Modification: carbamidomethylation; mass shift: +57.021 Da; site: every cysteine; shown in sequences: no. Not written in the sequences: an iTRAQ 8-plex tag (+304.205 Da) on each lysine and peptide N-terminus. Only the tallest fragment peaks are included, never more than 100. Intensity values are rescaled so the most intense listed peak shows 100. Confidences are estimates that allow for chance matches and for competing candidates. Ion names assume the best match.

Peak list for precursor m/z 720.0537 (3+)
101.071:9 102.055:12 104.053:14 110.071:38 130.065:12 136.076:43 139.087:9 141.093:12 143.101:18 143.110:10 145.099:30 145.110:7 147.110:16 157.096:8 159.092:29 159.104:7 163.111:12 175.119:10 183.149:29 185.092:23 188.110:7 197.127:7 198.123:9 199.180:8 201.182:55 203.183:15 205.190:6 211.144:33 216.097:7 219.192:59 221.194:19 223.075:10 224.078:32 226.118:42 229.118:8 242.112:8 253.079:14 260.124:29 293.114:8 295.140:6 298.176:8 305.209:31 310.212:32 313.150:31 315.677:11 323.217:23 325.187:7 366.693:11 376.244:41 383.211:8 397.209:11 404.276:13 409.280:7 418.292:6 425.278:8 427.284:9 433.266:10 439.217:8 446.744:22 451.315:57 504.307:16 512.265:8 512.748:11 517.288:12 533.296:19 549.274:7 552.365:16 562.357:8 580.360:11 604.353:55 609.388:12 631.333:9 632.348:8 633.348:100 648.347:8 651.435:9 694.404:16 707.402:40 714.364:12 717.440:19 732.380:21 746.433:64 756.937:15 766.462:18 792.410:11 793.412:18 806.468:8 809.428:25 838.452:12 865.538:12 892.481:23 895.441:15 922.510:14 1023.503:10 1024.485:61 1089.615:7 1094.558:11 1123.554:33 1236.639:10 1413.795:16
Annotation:
451.315	y1+ +K
580.360	y2+ +E
694.404	y3+ +N
809.428	y4+ +D
922.510	y5+ +I
632.348	y8++ +EVL
517.288	b2+ +PD
631.333	b3+ +N
732.380	b4+ +T
895.441	b5+ +Y
1024.485	b6+ +E
1123.554	b7+ +V
1236.639	b8+ +L
792.410	y4-NH3+
714.364	b4-H2O+
102.055	Imm-E
136.076	Imm-Y
305.209	intact tag
Hits:
  PDNTYEVLIDNEK	99%
Elemental formula: C81[13C]14H152N22[15N]2O32
Monoisotopic mass: 2157.1415 Da
Error: -1.0 ppm
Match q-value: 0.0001
Precursor neutral mass: 2157.139 Da
Specificity: one end was not made by the enzyme
Residues whose order the peaks leave open: P1-D2

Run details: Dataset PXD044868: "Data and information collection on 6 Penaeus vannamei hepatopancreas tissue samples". Sample species: Penaeus vannamei. Recorded for this sample: material: hepatopancreas; treatment: white spot syndrome virus infection; time: 12 h post infection. The peptides come from proteins digested with trypsin. The instrument was Q Exactive HF.